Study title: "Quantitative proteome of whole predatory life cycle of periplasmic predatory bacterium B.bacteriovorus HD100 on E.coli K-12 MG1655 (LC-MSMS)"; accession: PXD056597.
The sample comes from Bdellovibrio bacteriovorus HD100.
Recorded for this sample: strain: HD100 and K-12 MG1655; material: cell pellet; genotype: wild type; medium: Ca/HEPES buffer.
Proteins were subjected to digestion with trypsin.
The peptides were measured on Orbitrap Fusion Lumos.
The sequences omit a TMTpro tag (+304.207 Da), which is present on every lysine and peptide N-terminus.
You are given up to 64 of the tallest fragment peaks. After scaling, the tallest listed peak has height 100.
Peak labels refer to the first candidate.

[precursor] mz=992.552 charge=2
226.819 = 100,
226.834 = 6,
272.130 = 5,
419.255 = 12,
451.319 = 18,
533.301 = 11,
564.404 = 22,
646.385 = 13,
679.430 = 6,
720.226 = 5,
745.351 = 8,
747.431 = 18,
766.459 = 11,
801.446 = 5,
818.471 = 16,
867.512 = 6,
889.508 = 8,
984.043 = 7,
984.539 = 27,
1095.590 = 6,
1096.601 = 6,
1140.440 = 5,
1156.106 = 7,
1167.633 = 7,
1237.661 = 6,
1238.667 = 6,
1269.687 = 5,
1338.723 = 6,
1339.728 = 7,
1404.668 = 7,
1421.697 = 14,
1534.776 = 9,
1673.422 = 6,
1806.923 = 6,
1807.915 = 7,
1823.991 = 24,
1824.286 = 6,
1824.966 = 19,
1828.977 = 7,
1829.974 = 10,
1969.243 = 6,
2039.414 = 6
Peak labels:
y1 451.319
y2 564.404
y3 679.430
y4 766.459
y5 867.512
y7 1095.590
y9 1237.661
y10 1338.723
b1 419.255
b2 533.301
b3 646.385
b4 747.431
b5 818.471
b6 889.508
b5-NH3 801.446
p-NH3^2+ 984.043
y7 13C 1096.601
y9 13C 1238.667
y10 13C 1339.728
Peptide candidates:
* NNLTAANNTSDLK 99%
Molecular formula: C71[13C]14H144N20[15N]4O29 | Share of listed intensity explained: 39% | Cleavages seen: 11 of 12 | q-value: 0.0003 | Organism: Bdellovibrio bacteriovorus